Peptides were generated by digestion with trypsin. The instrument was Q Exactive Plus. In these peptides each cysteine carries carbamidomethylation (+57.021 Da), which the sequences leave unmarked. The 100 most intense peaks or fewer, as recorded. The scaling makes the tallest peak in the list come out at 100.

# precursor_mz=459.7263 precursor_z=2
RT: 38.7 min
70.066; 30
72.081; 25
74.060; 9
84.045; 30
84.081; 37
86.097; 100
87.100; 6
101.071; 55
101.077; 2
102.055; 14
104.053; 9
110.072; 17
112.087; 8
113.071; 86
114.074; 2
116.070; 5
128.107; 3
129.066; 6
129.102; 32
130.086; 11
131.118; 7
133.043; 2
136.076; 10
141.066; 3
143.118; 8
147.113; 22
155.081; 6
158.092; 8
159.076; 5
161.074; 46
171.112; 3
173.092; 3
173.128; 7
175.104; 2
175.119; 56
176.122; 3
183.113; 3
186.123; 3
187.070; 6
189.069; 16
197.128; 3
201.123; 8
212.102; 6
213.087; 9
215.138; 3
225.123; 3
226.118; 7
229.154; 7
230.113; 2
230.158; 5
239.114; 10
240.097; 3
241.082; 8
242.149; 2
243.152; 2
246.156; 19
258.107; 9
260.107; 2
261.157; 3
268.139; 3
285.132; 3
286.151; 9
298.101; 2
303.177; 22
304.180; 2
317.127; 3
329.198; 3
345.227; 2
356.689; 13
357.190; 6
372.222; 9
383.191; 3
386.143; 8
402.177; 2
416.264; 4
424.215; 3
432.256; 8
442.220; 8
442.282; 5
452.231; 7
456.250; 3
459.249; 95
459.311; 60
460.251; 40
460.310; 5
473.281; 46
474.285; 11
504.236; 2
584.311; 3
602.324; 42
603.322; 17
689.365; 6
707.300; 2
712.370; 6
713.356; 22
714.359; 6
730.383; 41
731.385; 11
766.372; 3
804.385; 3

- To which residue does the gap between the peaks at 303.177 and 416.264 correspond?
  Taking the difference yields 113.087, in agreement with leucine or isoleucine (L/I), residue mass 113.084.

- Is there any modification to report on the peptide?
  No.

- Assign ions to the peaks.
  84.045 immonium E-18, 86.097 immonium L/I, 87.100 immonium L/I M+1, 101.071 immonium Q, 102.055 immonium E, 104.053 immonium M, 112.087 immonium R-17, 158.092 y1-17, 161.074 a2, 175.119 y1, 176.122 y1 M+1, 189.069 b2, 286.151 y2-17, 303.177 y2, 304.180 y2 M+1, 317.127 b3, 356.689 y6-18^2+, 357.190 y6-18^2+ M+1, 416.264 y3, 473.281 y4, 474.285 y4 M+1, 584.311 y5-18, 602.324 y5, 712.370 y6-18, 713.356 y6-17, 714.359 y6-17 M+1, 730.383 y6, 731.385 y6 M+1

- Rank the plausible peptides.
  GMQEGLQR
Probability correct: 0.99

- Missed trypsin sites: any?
  Missed sites: 0.